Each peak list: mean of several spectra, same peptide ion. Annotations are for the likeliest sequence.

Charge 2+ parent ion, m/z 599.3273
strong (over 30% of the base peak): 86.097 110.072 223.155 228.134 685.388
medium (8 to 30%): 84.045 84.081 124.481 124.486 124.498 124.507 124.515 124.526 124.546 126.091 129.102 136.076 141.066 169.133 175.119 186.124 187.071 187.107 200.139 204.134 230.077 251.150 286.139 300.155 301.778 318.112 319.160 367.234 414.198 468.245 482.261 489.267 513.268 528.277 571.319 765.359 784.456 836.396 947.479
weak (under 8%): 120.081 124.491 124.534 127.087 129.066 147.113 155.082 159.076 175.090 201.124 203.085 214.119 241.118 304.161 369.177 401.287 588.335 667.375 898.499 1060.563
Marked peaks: {"147.11": "y1 +K", "204.13": "y2 +G", "319.16": "y3 +D", "489.27": "y4 +K[Acetyl]", "588.34": "y5 +V", "685.39": "y6 +P", "784.46": "y7 +V", "898.50": "y8 +N", "187.07": "b2 +AD", "300.16": "b3 +L", "414.20": "b4 +N", "513.27": "b5 +V", "129.10": "y1-18", "186.12": "y2-18", "187.11": "y2-17", "667.38": "y6-18", "159.08": "a2", "367.23": "PVK[Acetyl] internal", "482.26": "PVK[Acetyl]D internal", "84.08": "imm. K-17", "86.10": "imm. L/I", "126.09": "imm. K(ac)-17"}
Leading candidate: ADLNVPVK[Acetyl]DGK (99%)
PTMs: acetylation on K8
Share of listed intensity explained: 39%
Cleavages seen: 9 of 10
Protein match: Phosphoglycerate kinase (pgk, P0A799)
Species: Escherichia coli
Stretches of unproven order: A1-D2

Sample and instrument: The biological source of the sample is Escherichia coli. Peptide fragmentation: HCD.